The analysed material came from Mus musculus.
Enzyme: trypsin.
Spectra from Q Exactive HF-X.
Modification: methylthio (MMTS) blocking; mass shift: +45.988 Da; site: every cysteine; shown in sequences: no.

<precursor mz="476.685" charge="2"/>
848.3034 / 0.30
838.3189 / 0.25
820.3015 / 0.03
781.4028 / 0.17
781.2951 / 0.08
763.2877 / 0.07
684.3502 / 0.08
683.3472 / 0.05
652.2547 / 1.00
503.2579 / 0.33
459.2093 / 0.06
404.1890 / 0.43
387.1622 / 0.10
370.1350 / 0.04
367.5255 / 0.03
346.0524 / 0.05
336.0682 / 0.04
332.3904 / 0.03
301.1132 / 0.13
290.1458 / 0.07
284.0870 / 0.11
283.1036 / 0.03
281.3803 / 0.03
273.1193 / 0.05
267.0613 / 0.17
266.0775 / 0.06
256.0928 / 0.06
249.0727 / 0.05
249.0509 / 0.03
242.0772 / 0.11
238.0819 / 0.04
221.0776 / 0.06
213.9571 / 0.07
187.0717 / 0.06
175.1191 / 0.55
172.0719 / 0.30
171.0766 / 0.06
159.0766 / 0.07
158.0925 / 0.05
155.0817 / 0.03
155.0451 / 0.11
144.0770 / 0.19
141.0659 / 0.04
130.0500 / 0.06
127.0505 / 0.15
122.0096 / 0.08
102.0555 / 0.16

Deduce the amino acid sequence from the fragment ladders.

Converting the precursor at m/z 476.685 (2+) to neutral mass gives 951.355 Da.

Reading from the C-terminal end, the y series starts at water plus a proton (19.018):
y1 175.1191: +156.1013 = R
y2 290.1458: +115.0267 = D
y3 404.1890: +114.0432 = N
y4 503.2579: +99.0689 = V
y5 652.2547: +148.9968 = C(+45.99)
y6 781.2951: +129.0404 = E
y7 838.3189: +57.0238 = G
Going from the last y ion to the whole peptide (MH+): 114.04 = N

b series, N-terminal residue first, counted from a proton (1.007):
b2 172.0719: +171.0646 = a gap that fits G + N (order open)
b3 301.1132: +129.0413 = E

matched_peptide = NGECVNDR; calculated_mass = 951.354 Da.

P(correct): 99%
Ion assignments: 102.06 (Imm-E) | 144.08 (a2) | 155.05 (b2-NH3) | 158.09 (y1-NH3) | 159.08 (int(GE-CO)) | 172.07 (b2) | 175.12 (y1) | 187.07 (int(GE)) | 221.08 (int(CV-CO)) | 249.07 (int(CV)) | 273.12 (a3) | 283.10 (b3-H2O) | 284.09 (b3-NH3) | 290.15 (y2) | 301.11 (b3) | 336.07 (int(GEC)) | 387.16 (y3-NH3) | 404.19 (y3) | 503.26 (y4) | 652.25 (y5) | 763.29 (y6-H2O) | 781.30 (y6) | 820.30 (y7-H2O) | 838.32 (y7)